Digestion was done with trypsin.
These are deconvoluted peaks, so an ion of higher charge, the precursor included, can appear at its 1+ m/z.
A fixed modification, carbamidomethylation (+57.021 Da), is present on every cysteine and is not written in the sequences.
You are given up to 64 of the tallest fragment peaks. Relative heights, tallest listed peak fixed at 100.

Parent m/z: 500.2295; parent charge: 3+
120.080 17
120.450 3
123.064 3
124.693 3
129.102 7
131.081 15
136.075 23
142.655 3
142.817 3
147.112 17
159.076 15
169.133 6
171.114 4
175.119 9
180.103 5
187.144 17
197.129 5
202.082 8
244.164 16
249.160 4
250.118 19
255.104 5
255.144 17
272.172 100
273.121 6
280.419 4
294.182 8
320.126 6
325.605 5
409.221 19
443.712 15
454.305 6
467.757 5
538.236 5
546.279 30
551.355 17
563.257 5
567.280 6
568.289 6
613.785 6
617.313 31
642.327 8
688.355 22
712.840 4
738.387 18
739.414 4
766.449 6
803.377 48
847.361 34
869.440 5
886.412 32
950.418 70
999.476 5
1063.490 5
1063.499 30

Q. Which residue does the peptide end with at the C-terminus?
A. That is arginine (R).

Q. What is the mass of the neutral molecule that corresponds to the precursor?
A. First m/z − 1.00728, then × 3: 1497.667 Da.

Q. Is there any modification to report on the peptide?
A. Yes, it carries oxidation on M6.

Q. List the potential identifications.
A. ASNYLM(ox)DAAHSFR (confidence 99%)

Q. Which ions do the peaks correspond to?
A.
120.080,immonium F
131.081,a2
136.075,immonium Y
159.076,b2
175.119,y1
202.082,internal SN
255.104,b3-H2O
273.121,b3
409.221,y3
538.236,internal NYLM(ox)
546.279,y4
613.785,y10++
617.313,y5
688.355,y6
803.377,y7
886.412,y8-CH4SO
950.418,y8
1063.499,y9

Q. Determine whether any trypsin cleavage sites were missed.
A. It has none.

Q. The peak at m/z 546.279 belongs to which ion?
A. The annotation at m/z 546.279 is y4, which stands for the last 4 residues (HSFR), charge 1+.

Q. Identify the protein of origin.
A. leucine--tRNA ligase (SFRICE_013336, A0A2H1W166, Spodoptera frugiperda), residues 903 to 915 (not unique: other genes encoding it, 2).

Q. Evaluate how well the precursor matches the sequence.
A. Error -0.3 ppm vs. calculated m/z 500.2296.